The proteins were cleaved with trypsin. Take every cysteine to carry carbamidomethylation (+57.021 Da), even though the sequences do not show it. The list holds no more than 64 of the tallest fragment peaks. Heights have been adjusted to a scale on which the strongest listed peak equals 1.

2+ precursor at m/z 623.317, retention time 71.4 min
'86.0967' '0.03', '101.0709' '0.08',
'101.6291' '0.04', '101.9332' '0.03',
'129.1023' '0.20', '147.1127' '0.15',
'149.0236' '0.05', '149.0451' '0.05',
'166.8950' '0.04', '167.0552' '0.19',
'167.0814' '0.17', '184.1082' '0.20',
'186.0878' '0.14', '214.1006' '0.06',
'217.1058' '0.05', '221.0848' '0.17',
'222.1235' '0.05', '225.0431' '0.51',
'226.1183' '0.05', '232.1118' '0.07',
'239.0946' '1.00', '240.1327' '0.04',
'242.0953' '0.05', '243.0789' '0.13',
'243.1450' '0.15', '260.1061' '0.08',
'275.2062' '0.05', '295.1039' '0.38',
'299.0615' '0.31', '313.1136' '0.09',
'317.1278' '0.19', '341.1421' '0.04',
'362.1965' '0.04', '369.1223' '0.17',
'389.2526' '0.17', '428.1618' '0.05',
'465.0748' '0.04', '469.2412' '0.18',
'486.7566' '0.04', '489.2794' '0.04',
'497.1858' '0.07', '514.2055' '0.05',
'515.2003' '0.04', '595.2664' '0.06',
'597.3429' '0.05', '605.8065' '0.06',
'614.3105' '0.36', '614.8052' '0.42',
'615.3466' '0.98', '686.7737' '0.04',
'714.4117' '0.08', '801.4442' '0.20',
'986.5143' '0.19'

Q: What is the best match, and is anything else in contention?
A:
* QMGQSVPENKK, 99%

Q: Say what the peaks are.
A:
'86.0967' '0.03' unknown, '101.0709' '0.08' a1,
'101.6291' '0.04' unknown, '101.9332' '0.03' unknown,
'129.1023' '0.20' y1-H2O, '147.1127' '0.15' y1,
'149.0236' '0.05' unknown, '149.0451' '0.05' unknown,
'166.8950' '0.04' unknown, '167.0552' '0.19' unknown,
'167.0814' '0.17' unknown, '184.1082' '0.20' unknown,
'186.0878' '0.14' internal-GQ, '214.1006' '0.06' unknown,
'217.1058' '0.05' unknown, '221.0848' '0.17' unknown,
'222.1235' '0.05' unknown, '225.0431' '0.51' unknown,
'226.1183' '0.05' unknown, '232.1118' '0.07' a2,
'239.0946' '1.00' unknown, '240.1327' '0.04' unknown,
'242.0953' '0.05' b2-H2O, '243.0789' '0.13' b2-NH3,
'243.1450' '0.15' internal-NK, '260.1061' '0.08' b2,
'275.2062' '0.05' y2, '295.1039' '0.38' unknown,
'299.0615' '0.31' unknown, '313.1136' '0.09' unknown,
'317.1278' '0.19' b3, '341.1421' '0.04' unknown,
'362.1965' '0.04' unknown, '369.1223' '0.17' unknown,
'389.2526' '0.17' y3, '428.1618' '0.05' b4-NH3,
'465.0748' '0.04' unknown, '469.2412' '0.18' internal-PENK,
'486.7566' '0.04' unknown, '489.2794' '0.04' unknown,
'497.1858' '0.07' unknown, '514.2055' '0.05' b5-H2O,
'515.2003' '0.04' unknown, '595.2664' '0.06' unknown,
'597.3429' '0.05' y5-H2O, '605.8065' '0.06' unknown,
'614.3105' '0.36' precursor-H2O 2+, '614.8052' '0.42' precursor-NH3 2+,
'615.3466' '0.98' y5, '686.7737' '0.04' unknown,
'714.4117' '0.08' y6, '801.4442' '0.20' y7,
'986.5143' '0.19' y9

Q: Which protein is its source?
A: Chaperone protein HtpG (htpG, A0AAE7P6Z3, Helicobacter pylori), residues 551 to 561.